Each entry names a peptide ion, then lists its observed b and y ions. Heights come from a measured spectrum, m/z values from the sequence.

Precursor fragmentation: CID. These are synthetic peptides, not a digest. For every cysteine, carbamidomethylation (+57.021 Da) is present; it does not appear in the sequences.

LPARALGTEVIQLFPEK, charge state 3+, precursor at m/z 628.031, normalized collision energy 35
187.108 1 y3++
211.144 1 b2
255.163 1 b5++
276.155 2 y2
282.181 1 b3
311.705 2 b6++
317.184 3 y5++
340.216 1 b7++
373.208 37 y3
381.213 4 y6++
437.755 11 y7++
438.282 11 b4
455.261 8 b9++
487.289 4 y8++
504.795 21 b10++
509.319 5 b5
520.277 82 y4
561.338 14 b11++
622.404 13 b6
633.361 4 y5
679.425 2 b7
681.909 100 b13++
687.387 1 y12++
722.906 1 y13++
755.443 42 b14++
761.419 24 y6
780.473 5 b8
803.969 3 b15++
836.475 3 y15++
868.491 10 b16++
874.503 13 y7
885.001 1 y16++
909.515 5 b9
973.572 3 y8
1008.584 9 b10
1102.614 1 y9
1121.668 3 b11
1249.726 1 b12
1260.683 1 y11
1362.810 1 b13
1373.767 1 y12
1509.879 1 b14

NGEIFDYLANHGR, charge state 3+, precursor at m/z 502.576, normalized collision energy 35
172.072 10 b2
175.119 1 y1
185.103 1 y3++
232.140 1 y2
242.125 3 y4++
277.643 2 y5++
301.114 30 b3
334.185 2 y6++
369.199 6 y3
414.198 15 b4
415.717 18 y7++
473.230 28 y8++
483.242 3 y4
546.765 98 y9++
554.279 3 y5
561.267 1 b5
603.307 100 y10++
637.794 1 b11++
666.304 1 b12++
667.828 28 y11++
676.294 2 b6
696.339 34 y12++
830.427 1 y7
839.357 1 b7
945.454 1 y8
952.441 1 b8
1023.478 1 b9
1137.521 1 b10

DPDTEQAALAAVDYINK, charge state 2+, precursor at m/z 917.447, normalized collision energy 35
261.156 3 y2
328.114 3 b3
374.240 8 y3
429.162 6 b4
447.240 1 y8++
503.782 1 y9++
537.303 24 y4
539.301 1 y10++
558.204 11 b5
652.330 67 y5
686.263 19 b6
703.370 1 y13++
751.398 50 y6
757.300 47 b7
811.407 6 y15++
822.436 100 y7
828.337 50 b8
893.473 74 y8
941.421 70 b9
1006.557 73 y9
1012.458 74 b10
1077.594 73 y10
1083.495 41 b11
1148.631 46 y11
1182.564 39 b12
1276.690 29 y12
1297.591 9 b13
1405.732 14 y13
1460.654 8 b14
1506.780 5 y14
1573.738 12 b15
1621.807 1 y15
1687.781 3 b16

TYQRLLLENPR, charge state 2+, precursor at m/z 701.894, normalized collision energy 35
265.118 2 b2
272.172 18 y2
331.685 1 b5++
386.215 56 y3
388.227 1 b6++
393.177 2 b3
444.769 1 b7++
505.809 5 y8++
509.290 2 b8++
515.257 23 y4
549.278 18 b4
566.311 2 b9++
569.838 11 y9++
614.838 4 b10++
628.341 39 y5
651.370 10 y10++
662.362 15 b5
741.425 41 y6
775.446 19 b6
854.509 55 y7
888.530 19 b7
1010.611 2 y8
1017.573 100 b8
1131.616 58 b9
1228.668 7 b10

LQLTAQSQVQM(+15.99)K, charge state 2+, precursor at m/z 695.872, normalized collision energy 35
242.150 23 b2
294.148 37 y2
355.234 22 b3
422.207 22 y3
456.282 11 b4
468.234 8 y8++
521.275 33 y4
527.319 22 b5
575.300 45 y10++
639.330 43 y11++
649.334 37 y5
655.377 57 b6
736.366 61 y6
742.409 11 b7
864.424 100 y7
870.468 26 b8
935.461 57 y8
969.536 44 b9
1036.509 70 y9
1097.595 29 b10
1149.593 69 y10
1244.630 36 b11